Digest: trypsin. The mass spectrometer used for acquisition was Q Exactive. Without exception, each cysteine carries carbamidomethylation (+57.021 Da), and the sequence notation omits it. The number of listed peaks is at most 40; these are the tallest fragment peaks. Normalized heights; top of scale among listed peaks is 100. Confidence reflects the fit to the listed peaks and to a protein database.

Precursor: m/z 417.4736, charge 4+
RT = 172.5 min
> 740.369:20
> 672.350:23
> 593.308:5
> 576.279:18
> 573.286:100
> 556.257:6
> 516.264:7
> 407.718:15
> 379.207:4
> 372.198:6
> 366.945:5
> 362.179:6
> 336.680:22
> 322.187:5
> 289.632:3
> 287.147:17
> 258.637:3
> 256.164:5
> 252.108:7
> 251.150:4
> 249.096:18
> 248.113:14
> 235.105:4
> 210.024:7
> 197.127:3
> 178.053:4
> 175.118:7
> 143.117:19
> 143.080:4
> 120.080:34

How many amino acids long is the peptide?
A total of 15 residues.

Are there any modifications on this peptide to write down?
Negative.

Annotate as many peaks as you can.
y5 (573.29), immonium F (120.08), y6 (672.35), y6^2 (336.68), b6 (740.37), b5-17 (576.28), b2-17 (249.10), y5^2 (287.15), y8^2 (407.72), b2-18 (248.11), y1 (175.12), internal GGH (252.11), y4 (516.26), y7^2 (372.20), y5-17 (556.26), b3-17 (362.18), y2 (322.19), internal LAA (256.16), b3 (379.21), internal AA (143.08), internal HL (251.15), y4^2 (258.64)

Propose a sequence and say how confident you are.
QHLVDFLAAVGGHFR
Confidence: confident